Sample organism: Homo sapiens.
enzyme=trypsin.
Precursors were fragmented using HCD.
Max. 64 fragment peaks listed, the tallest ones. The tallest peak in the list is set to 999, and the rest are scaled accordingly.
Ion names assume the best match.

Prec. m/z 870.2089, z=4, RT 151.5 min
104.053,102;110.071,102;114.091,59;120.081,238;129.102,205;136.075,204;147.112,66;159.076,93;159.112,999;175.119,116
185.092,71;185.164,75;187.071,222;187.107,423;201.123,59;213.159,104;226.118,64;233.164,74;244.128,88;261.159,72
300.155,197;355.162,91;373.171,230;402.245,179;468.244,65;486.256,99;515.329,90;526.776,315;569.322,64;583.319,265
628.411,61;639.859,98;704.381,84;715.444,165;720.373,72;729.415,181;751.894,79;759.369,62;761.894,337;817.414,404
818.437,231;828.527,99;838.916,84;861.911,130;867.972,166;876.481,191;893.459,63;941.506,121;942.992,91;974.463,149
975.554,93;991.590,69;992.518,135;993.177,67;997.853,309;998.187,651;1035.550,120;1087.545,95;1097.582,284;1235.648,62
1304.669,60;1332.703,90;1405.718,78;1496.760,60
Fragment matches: y1 at 175.119 | y7 at 759.369 | y9 at 974.463 | y10 at 1087.545 | y27+++ at 997.853 | y28+++ at 1035.550 | b2 at 187.107 | b3 at 244.128 | b4 at 373.171 | b5 at 486.256 | b3-H2O at 226.118 | b4-H2O at 355.162 | b5-H2O at 468.244 | a2 at 159.112 | int(GEL) at 300.155 | imm. H at 110.071 | y27+++ iso1 at 998.187
ID: SVGELPSTVESLQKVQEQVHTLLSQDQAQAAR with an M+1 precursor - likely, 75% / SVGELPSTVESLQKVQEQ(deam)VHTLLSQDQAQAAR - long shot, 5% / SVGELPSTVESLQ(deam)KVQEQVHTLLSQDQAQAAR - long shot, 5%